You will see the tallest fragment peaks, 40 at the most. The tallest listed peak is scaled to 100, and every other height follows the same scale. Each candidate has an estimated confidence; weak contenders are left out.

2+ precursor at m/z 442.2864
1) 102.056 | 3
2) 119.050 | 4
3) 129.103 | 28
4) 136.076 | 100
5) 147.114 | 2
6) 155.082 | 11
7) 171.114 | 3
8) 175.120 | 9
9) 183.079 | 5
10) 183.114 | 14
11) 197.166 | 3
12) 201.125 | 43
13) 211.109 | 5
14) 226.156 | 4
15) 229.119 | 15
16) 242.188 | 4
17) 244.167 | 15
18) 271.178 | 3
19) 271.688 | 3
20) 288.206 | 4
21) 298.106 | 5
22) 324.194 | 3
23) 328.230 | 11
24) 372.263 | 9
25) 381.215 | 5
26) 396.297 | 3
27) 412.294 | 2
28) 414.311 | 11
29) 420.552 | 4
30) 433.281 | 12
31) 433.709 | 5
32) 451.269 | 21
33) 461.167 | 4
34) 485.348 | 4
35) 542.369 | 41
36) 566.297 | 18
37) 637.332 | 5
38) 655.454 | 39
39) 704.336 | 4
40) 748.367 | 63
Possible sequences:
1. EVLGLKPK (99%)
Mods: none; Chemical formula: C41H74N10O11; Precursor error: +5.0 ppm; Share of listed intensity explained: 45%; Protein match: Alpha-glucan phosphorylase (C3Y92_19675, A0A4P6HPV6); Protein positions: 263-270; Neutral mass: 882.558 Da
Assigned peaks: a2 201.125, y5 542.369, y6 655.454, y1-H2O 129.103, y2 244.167, b2 229.119, p-H2O²⁺ 433.281, y6²⁺ 328.230, y3 372.263, b4-H2O 381.215, b2-H2O 211.109, y4 485.348, y2-H2O 226.156, b3-H2O 324.194, a1 102.056, y5²⁺ 271.688, internal-LGLK 412.294, y1 147.114

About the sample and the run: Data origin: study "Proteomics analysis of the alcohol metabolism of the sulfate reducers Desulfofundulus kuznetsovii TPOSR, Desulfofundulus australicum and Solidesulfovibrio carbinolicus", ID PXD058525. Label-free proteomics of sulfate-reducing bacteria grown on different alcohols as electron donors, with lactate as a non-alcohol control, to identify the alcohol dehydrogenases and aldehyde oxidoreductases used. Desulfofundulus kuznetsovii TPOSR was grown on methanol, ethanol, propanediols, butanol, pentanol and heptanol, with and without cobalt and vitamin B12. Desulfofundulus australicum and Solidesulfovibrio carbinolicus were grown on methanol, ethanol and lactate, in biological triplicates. Sample details: material: cells; genotype: wild type; treatment: electron donor: ethanol; dose: 20 mM; medium: sulfate basal medium with cobalt and vitamin B12; time: mid-exponential phase. For digestion, trypsin was used. Fragment spectra were generated by HCD and measured on Orbitrap Exploris 480.